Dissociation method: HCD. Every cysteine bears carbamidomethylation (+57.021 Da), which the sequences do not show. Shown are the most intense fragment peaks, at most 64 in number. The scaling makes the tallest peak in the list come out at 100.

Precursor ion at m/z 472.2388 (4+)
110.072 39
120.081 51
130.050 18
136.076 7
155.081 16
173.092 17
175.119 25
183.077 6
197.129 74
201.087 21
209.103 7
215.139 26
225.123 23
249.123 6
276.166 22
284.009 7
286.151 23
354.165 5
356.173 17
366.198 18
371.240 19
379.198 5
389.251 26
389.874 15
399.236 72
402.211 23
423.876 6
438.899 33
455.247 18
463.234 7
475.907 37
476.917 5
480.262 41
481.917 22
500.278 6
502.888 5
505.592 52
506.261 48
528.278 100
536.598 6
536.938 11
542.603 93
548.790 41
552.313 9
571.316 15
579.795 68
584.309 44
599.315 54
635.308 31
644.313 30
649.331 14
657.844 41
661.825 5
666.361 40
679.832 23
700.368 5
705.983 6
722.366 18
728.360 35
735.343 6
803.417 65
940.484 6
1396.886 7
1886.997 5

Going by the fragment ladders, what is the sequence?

Precursor (4+) at m/z 472.2388: neutral mass 1884.926 Da.

In the y series, reading runs from the C-terminus and begins at water plus a proton (19.018):
y1 175.119: +156.101 = R
y2 276.166: +101.047 = T
y3 389.251: +113.085 = L/I
y4 552.313: +163.062 = Y
y5 666.361: +114.048 = N
y6 803.417: +137.056 = H
y7 940.484: +137.067 = H
The gap from the last y ion to the whole peptide (MH+) is 945.45, which corresponds to an unassigned stretch

b series, N-terminal end first, starting from the mass of a proton (1.007):
b2 286.151: +285.144 = a gap consistent with E + R, or V + W
b3 399.236: +113.085 = L/I
b4 528.278: +129.042 = E
b5 599.315: +71.037 = A
b6 728.360: +129.045 = E

Between the cleavages of b 728.360 and y 940.484, by the precursor mass: 218.10 = a gap consistent with A + F

These steps get as far as <285.144>LEAE<218.10>HHNYLTR, leaving the gaps open. L = Leu or Ile.

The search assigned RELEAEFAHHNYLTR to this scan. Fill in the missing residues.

Gap 285.144 -> RE (285.144)
Gap 218.10 -> FA (218.106)
The peptide's calculated mass is 1884.923 Da.

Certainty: 99%
Fragment ions:
m/z 110.072: imm. H
m/z 120.081: imm. F
m/z 136.076: imm. Y
m/z 173.092: internal EA-CO
m/z 175.119: y(1)
m/z 183.077: internal EA-H2O
m/z 197.129: internal LT-H2O
m/z 201.087: internal EA
m/z 209.103: internal AH
m/z 215.139: internal LT
m/z 276.166: y(2)
m/z 286.151: b(2)
m/z 356.173: b(6)-NH3^2
m/z 371.240: a(3)
m/z 389.251: y(3)
m/z 399.236: b(3)
m/z 402.211: y(6)^2
m/z 506.261: y(8)^2
m/z 528.278: b(4)
m/z 552.313: y(4)
m/z 571.316: a(5)
m/z 579.795: y(9)^2
m/z 599.315: b(5)
m/z 635.308: y(10)-H2O^2
m/z 644.313: y(10)^2
m/z 649.331: y(5)-NH3
m/z 666.361: y(5)
m/z 679.832: y(11)^2
m/z 728.360: b(6)
m/z 735.343: y(12)-H2O^2
m/z 803.417: y(6)
m/z 940.484: y(7)